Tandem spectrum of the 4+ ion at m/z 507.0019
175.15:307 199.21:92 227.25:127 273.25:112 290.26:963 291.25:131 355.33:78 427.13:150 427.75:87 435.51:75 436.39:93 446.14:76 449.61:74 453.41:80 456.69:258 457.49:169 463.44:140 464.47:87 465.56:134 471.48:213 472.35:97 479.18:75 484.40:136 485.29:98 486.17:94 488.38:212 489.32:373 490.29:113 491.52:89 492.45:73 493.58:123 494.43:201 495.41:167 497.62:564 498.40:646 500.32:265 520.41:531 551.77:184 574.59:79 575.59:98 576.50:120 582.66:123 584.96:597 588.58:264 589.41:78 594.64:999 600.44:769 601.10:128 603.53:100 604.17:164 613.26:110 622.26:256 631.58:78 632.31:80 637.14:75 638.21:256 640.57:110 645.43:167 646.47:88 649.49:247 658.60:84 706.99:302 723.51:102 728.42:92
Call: ILQEEDEENSDRGIHLK
Posterior probability: 0.99
Formula: C84H137N25O33
Share of listed intensity explained: 33%
Observed mass: 2023.978 Da
Marked peaks: b10 2+ = 594.64; y15 3+ = 600.44; y10 2+ = 584.96; y9 2+ = 520.41; y12 2+ = 706.99; y11 2+ = 649.49; y8 2+ = 463.44; b4 = 484.40; b2 = 227.25; b5 = 613.26; y6 = 723.51; b6 = 728.42; a2 or y3 2+ = 199.21; b3 = 355.33

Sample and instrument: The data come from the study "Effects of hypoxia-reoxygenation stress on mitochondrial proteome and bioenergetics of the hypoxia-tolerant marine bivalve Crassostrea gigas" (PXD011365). Source species: Magallana gigas. Experimental condition: material: gill mitochondria; extract: phosphoprotein-enriched mitochondrial proteins. For digestion, trypsin was used. Expect fragment mass errors of up to 0.5 m/z.